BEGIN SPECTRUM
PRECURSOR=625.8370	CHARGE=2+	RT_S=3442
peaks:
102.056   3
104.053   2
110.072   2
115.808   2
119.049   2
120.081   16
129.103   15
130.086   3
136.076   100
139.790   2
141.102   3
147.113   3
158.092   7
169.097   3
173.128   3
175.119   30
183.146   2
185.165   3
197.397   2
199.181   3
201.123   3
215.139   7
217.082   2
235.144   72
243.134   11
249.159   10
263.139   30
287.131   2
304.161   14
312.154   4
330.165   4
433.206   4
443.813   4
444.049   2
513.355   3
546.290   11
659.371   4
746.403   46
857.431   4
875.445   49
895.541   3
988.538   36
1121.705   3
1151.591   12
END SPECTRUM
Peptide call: VYIESILEER, probability 99%
Modifications: none | Share of listed intensity explained: 84% | Bond coverage: 9 of 9 | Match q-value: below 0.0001 | Source protein: V-type ATP synthase subunit D (atpD, A0A0B7GTZ9) | Protein positions: 180-189
Peak annotations:
102.056  E immonium
136.076  Y immonium
158.092  y1-NH3
173.128  int(SI-CO)
175.119  y1
201.123  int(SI)
215.139  int(IE-CO)
217.082  int(ES)
235.144  a2
243.134  int(IE)
263.139  b2
287.131  y2-NH3
304.161  y2
312.154  int(IES-H2O)
330.165  int(IES)
433.206  y3
546.290  y4
659.371  y5
746.403  y6
857.431  y7-H2O
875.445  y7
988.538  y8
1151.591  y9

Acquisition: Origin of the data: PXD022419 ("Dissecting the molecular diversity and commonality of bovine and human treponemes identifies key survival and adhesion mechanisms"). Proteins were subjected to digestion with trypsin. Instrument | Q Exactive.